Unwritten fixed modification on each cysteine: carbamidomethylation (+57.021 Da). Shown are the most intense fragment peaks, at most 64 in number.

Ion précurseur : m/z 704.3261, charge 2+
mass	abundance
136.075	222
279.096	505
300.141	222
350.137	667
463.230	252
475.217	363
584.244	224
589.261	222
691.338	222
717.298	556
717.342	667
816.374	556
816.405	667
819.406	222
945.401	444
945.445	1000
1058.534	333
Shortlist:
  YDALEVQNGNER (high, 99%)
Chemical formula: C58H90N18O23; Cleavages seen: 7 of 11; From protein: ATP synthase subunit beta (atpD, P0ABB6); Organism: Escherichia coli; Order not shown by the fragments: Y1-D2, G9-R12
Assignments:
475.217: y4
589.261: y5
717.342: y6
816.405: y7
945.445: y8
1058.534: y9
279.096: b2
350.137: b3
463.230: b4
691.338: b6
819.406: b7
136.075: Y immonium

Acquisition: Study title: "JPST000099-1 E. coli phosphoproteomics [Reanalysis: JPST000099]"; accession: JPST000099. The biological source of the sample is Escherichia coli. The sample: extract: phosphopeptide enrichment. Enzyme used for proteolysis: trypsin. The instrument was TripleTOF 5600.